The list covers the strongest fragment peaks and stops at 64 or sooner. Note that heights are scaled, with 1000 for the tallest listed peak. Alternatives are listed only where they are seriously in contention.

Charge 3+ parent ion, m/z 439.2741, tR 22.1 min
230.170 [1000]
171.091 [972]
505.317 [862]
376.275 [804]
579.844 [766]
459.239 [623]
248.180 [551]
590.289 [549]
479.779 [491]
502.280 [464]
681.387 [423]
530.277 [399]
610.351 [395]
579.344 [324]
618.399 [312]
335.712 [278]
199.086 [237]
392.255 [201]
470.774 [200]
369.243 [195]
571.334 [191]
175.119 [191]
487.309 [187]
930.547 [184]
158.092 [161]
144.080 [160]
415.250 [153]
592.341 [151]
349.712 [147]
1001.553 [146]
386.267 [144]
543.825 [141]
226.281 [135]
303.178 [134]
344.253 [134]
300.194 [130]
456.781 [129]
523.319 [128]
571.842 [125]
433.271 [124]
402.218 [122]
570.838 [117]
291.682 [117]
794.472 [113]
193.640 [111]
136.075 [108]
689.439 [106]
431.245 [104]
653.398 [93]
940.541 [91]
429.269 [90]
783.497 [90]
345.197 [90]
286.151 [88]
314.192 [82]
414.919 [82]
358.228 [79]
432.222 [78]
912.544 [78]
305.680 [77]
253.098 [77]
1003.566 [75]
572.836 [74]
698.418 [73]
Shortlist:
1) [TMT6plex]-QRSPLEK[TMT6plex] - high, 95%
Explained intensity: 29%
Bonds covered: 4 of 6
Protein: Cystic fibrosis transmembrane conductance regulator (CFTR, P13569)
Observed mass: 1314.800 Da
Identified fragments: 376.275 [y1]; 505.317 [y2]; 618.399 [y3]; 358.228 [b1]; 698.418 [b4]; 349.712 [b4²⁺]; 940.541 [b6]; 470.774 [b6²⁺]; 487.309 [y2-H2O]; 681.387 [b4-NH3]; 794.472 [b5-NH3]; 912.544 [a6]; 433.271 [parent-H2O³⁺]; 230.170 [cleaved tag]

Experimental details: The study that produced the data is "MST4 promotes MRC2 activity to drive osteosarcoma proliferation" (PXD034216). Taxon: Homo sapiens. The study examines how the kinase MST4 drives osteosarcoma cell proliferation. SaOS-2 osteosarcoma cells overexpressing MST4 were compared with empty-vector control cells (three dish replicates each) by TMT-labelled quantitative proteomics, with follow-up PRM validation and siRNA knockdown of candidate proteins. Sample details: strain: SaOS-2; material: osteosarcoma cells; tmt mix: MST4 overexpression and empty vector control, three replicates each. Proteins were digested with trypsin. Fragmentation was carried out by HCD, with Orbitrap Fusion as the instrument.